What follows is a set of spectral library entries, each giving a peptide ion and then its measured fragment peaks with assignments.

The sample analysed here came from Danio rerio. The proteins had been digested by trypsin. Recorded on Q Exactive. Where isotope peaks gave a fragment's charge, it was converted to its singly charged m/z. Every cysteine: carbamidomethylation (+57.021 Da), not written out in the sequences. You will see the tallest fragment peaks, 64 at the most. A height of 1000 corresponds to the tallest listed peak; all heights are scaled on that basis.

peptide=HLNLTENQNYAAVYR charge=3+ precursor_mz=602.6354
101.071 (91) [immonium Q]  102.055 (182) [immonium E]
110.072 (333) [immonium H]  120.081 (79)
129.102 (62)  132.077 (60)
136.076 (634) [immonium Y]  147.113 (57)
158.038 (46)  158.092 (70) [y1-NH3]
159.091 (87)  173.128 (120)
175.119 (274) [y1]  186.033 (78)
197.128 (42) [int LT-H2O]  201.123 (75)
206.093 (35)  207.112 (36)
215.139 (39) [int LT]  223.155 (142) [a2]
226.082 (161) [int EN-H2O]  228.134 (77) [int LN]
231.097 (35) [int TE]  243.110 (72) [int NQ]
244.092 (45) [int EN]  250.118 (57)
251.150 (269) [b2]  284.056 (92)
301.060 (137)  321.155 (164) [y2-NH3]
337.115 (36)  338.182 (190) [y2]
347.182 (146) [b3-H2O]  365.192 (172) [b3]
437.251 (184) [y3]  450.283 (54) [a4]
478.277 (266) [b4]  504.314 (37)
508.287 (576) [y4]  561.312 (390) [b5-H2O]
579.324 (1000) [b5]  589.320 (48)
599.280 (53)  617.398 (42)
690.357 (126) [b6-H2O]  708.366 (211) [b6]
742.386 (438) [y6]  752.366 (39)
757.328 (109)  804.387 (45)
804.395 (53) [b7-H2O]  817.475 (36)
822.407 (165) [b7]  832.338 (59)
839.405 (132) [y7-NH3]  856.429 (339) [y7]
904.393 (39)  950.463 (107)
950.471 (111) [b8]  967.458 (56) [y8-NH3]
1019.431 (50)  1047.480 (137) [b9-NH3]
1064.507 (164) [b9]  1227.572 (62) [b10]
Match probability: 99%